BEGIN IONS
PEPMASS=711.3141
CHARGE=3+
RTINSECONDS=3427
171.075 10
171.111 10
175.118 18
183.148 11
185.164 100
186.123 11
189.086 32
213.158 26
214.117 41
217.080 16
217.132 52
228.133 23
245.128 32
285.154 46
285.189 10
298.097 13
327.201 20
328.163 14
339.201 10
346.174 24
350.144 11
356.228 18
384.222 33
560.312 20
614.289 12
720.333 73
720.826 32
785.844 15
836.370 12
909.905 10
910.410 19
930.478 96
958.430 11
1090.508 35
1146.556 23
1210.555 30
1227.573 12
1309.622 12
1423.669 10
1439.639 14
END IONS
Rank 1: SEPFTMPDHC(cam)PIC(cam)GSAVAR - 99%
Modifications: carbamidomethylation on C10 and carbamidomethylation on C13 | Elemental formula: C89H138N26O29S3 | Error: -3.8 ppm | Matched intensity: 55% | Backbone bonds with an ion: 11 of 18 | Species: Nitrospira moscoviensis | Order not shown by the fragments: S1-E2, P7-D8, P11-I12, G14-A18
Peak identities: internal AV at 171.111; y(1) at 175.118; a(2) at 189.086; b(2) at 217.080; internal PF-28 at 217.132; internal PF at 245.128; internal HC(cam) at 298.097; internal PFT-18 at 328.163; internal PFT at 346.174; internal PDH at 350.144; y(6) at 560.312; y(11)^2+ at 614.289; y(7) at 720.333; y(14)^2+ at 785.844; y(15)^2+ at 836.370; y(16)^2+ at 909.905; y(9) at 930.478; y(17)^2+ at 958.430; y(10) at 1090.508; y(11)-17 at 1210.555; y(11) at 1227.573; y(13) at 1439.639
Probably mixed in: IVGGVAVINVGAATETEM(ox)KEK (3+, m/z 711.37): b(2) at 213.158; b(4) at 327.201; y(7) at 910.410; y(12) at 1309.622; y(13) at 1423.669

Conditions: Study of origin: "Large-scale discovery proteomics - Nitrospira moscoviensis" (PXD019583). Organism of origin: Nitrospira moscoviensis. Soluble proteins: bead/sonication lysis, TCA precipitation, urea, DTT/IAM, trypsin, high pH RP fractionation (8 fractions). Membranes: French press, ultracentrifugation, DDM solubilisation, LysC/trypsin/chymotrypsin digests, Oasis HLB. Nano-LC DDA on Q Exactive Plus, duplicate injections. The sample: run type: fraction series; strain: M-1; genome: NZ_CP011801.1; material: cells; medium: NOB mineral salts medium with nitrite; setting: membrane bioreactor, steady state; extract: soluble protein fraction, high pH reversed-phase fractionated; fraction: high pH fraction 5. The proteins were cleaved with trypsin.